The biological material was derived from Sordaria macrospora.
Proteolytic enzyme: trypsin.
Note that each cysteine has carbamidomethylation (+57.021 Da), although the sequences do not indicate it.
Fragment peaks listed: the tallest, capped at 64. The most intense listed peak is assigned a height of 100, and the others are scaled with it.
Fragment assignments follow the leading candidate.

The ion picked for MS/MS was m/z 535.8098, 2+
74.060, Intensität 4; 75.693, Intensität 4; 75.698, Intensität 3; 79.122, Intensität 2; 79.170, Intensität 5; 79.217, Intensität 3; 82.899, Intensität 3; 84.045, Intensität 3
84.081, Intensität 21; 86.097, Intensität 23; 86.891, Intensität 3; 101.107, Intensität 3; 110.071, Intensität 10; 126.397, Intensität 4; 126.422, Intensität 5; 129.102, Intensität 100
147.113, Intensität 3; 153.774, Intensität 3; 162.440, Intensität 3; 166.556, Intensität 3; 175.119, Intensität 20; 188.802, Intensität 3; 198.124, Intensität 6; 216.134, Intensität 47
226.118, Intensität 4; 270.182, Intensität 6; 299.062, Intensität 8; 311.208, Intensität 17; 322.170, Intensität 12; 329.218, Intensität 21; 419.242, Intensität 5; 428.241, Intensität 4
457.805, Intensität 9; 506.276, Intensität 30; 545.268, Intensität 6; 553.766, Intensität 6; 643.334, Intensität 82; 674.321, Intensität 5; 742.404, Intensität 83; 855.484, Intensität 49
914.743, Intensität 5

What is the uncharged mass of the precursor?
(m/z − 1.00728) × 2 = 1069.605 Da.

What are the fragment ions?
175.119 [y1 +R], 419.242 [y3 +IM], 506.276 [y4 +S], 643.334 [y5 +H], 322.170 [y5²⁺], 742.404 [y6 +V], 855.484 [y7 +I], 216.134 [b2 +SK], 329.218 [b3 +I], 198.124 [b2-H2O], 311.208 [b3-H2O], 84.081 [immonium K-NH3], 86.097 [immonium L/I], 101.107 [immonium K], 110.071 [immonium H]

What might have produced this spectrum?
SKIVHSIMR 0.99

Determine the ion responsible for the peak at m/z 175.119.
For m/z 175.119, the assignment is y1: the last residue (R), charge 1+.